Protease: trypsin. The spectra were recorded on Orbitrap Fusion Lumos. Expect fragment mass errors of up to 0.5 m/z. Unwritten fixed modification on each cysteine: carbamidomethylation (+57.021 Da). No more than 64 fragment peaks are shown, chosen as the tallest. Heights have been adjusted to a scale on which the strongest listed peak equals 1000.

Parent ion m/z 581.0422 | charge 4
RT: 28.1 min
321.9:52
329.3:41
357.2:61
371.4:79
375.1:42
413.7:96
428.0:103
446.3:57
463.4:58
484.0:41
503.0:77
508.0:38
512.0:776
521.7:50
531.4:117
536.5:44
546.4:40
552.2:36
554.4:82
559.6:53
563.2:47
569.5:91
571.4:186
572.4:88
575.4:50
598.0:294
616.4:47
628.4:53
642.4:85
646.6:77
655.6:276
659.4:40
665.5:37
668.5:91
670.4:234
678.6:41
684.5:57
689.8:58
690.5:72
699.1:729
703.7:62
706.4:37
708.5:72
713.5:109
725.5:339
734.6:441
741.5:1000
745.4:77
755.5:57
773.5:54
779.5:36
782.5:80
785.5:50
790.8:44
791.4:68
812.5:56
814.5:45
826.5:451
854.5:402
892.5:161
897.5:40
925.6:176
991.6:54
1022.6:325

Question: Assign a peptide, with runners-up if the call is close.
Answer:
- LREGDVALASDGDPVTGHGELGR	99%

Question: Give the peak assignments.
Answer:
b8++: 428.0
y10++: 512.0
y5: 531.4
y11++: 569.5
b5: 571.4
b5 isotope: 572.4
y12++ or b18+++: 598.0
y13++: 655.6
y6: 668.5
b6: 670.4
y14++ or b14++: 699.1
a7: 713.5
y7: 725.5
y15++: 734.6
b7: 741.5
y8: 826.5
b8: 854.5
y9 or b9: 925.6
y10: 1022.6

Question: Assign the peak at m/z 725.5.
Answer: The m/z 725.5 peak is y7, meaning the last 7 residues (GHGELGR), charge 1+.

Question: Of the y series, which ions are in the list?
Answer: y5, y6, y7, y8, y10, y11, y13 and y15.

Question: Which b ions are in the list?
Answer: b5, b6, b7 and b8.